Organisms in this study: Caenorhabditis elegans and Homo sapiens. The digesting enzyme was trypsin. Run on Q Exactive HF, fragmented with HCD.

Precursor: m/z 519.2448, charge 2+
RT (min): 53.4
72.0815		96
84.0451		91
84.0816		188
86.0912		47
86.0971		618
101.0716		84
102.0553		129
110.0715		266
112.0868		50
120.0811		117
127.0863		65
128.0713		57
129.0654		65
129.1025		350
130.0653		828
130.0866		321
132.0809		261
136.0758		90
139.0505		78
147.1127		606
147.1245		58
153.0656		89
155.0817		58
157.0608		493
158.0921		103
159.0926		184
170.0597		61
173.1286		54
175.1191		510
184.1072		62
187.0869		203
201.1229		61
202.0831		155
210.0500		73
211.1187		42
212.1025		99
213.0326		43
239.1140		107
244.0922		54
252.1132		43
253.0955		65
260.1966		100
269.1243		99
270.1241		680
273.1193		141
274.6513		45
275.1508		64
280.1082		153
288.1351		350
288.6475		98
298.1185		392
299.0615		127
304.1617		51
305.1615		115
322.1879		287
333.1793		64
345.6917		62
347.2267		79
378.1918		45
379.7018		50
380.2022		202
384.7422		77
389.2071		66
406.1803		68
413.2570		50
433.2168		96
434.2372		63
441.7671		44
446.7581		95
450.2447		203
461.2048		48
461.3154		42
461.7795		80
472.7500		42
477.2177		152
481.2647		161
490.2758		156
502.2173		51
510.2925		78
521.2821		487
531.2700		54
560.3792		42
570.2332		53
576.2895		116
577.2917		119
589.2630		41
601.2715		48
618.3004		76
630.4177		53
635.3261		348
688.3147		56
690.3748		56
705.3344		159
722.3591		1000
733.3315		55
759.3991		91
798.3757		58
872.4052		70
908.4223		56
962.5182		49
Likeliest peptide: EWSNAQFR - 99%
Bonds covered: 6 of 7 | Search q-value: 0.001
Interpreted peaks:
ion	m/z
y1	175.1191
y2	322.1879
y3	450.2447
y4	521.2821
y5	635.3261
y6	722.3591
y1-NH3	158.0921
y2-NH3	305.1615
y3-NH3	433.2168
y5-NH3	618.3004
y6-NH3	705.3344
b2-H2O	298.1185
b5-H2O	570.2332
a1	102.0553
a2	288.1351
internal SNA	273.1193
immonium E-H2O	84.0451
immonium Q	101.0716
immonium R-NH3	112.0868
immonium F	120.0811
immonium W	159.0926